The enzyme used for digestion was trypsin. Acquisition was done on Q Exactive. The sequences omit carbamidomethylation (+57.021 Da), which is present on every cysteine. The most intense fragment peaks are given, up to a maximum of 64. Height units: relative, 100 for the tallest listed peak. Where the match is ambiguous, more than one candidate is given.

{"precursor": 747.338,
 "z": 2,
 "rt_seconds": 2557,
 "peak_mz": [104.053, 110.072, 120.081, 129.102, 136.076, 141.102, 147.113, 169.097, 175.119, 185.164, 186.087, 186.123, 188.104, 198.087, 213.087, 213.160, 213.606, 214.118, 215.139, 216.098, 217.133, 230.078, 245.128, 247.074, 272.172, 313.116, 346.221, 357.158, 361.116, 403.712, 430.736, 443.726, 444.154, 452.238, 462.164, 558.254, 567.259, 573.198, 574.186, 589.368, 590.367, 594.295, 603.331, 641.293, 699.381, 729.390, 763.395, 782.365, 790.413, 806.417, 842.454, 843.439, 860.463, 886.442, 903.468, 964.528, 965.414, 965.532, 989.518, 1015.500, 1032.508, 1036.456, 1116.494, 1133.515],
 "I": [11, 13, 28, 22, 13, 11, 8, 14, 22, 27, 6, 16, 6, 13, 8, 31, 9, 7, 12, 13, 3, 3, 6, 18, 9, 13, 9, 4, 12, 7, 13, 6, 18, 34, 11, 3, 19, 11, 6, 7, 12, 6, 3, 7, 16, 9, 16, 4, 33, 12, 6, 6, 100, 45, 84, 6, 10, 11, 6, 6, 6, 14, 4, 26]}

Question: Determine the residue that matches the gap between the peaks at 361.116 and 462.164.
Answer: gap=101.048; residue=threonine (T); residue mass=101.048

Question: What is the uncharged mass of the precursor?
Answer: 1492.661 Da, from (m/z − 1.00728) × 2.

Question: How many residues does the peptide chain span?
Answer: Residue count: 12.

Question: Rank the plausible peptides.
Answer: MDNTEPPFSEK(+43.01)R
Posterior probability: 0.90

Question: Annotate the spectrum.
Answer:
mz,ion
104.053,imm. M
120.081,imm. F
175.119,y1
247.074,b2
346.221,y2
361.116,b3
403.712,y6 2+
443.726,y7-NH3 2+
444.154,b4-H2O
452.238,y7 2+
462.164,b4
558.254,int. PPFSE
573.198,b5-H2O
574.186,b5-NH3
806.417,y6
886.442,y7-NH3
903.468,y7
1032.508,y8

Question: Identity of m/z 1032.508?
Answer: The ion y8 gives the peak at m/z 1032.508; it corresponds to the last 8 residues (EPPFSEKR), charge 1+.